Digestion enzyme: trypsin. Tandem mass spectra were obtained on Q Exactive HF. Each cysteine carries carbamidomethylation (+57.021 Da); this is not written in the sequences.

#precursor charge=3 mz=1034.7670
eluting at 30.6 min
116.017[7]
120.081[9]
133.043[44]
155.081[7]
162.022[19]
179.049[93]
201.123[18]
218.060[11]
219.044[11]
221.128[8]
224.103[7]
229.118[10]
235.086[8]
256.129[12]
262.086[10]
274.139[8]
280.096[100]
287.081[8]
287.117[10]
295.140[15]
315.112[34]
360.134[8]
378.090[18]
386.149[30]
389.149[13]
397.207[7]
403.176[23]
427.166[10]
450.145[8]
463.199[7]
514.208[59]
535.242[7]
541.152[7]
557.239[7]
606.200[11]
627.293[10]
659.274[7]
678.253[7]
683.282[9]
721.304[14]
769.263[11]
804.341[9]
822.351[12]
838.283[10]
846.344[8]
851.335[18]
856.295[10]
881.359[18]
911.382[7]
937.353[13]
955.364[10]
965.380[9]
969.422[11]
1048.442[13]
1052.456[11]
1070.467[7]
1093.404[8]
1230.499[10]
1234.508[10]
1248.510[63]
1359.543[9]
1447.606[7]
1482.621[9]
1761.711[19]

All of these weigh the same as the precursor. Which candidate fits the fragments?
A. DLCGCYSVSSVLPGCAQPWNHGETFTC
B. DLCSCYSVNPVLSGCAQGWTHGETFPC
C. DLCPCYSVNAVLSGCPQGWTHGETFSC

A fits best.

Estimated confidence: 0.99
Marked peaks: 120.081 imm F | 133.043 imm C(cam) | 155.081 internal PG | 179.049 y1 | 201.123 a2 | 218.060 internal CG | 229.118 b2 | 256.129 internal SVS-H2O | 262.086 y2-H2O | 274.139 internal SVS | 280.096 y2 | 315.112 internal PGC | 360.134 internal CAQ | 378.090 internal CGC | 386.149 internal PGCA | 389.149 b3 | 427.166 y3 | 514.208 internal PGCAQ | 535.242 internal PWNH | 541.152 internal CGCY | 606.200 b5 | 721.304 internal PWNHGE | 769.263 b6 | 838.283 b7-H2O | 851.335 y7 | 856.295 b7 | 881.359 y15++ | 937.353 b8-H2O | 955.364 b8 | 965.380 y8 | 1230.499 y10-H2O | 1248.510 y10 | 1359.543 y11-NH3 | 1447.606 y12 | 1761.711 y15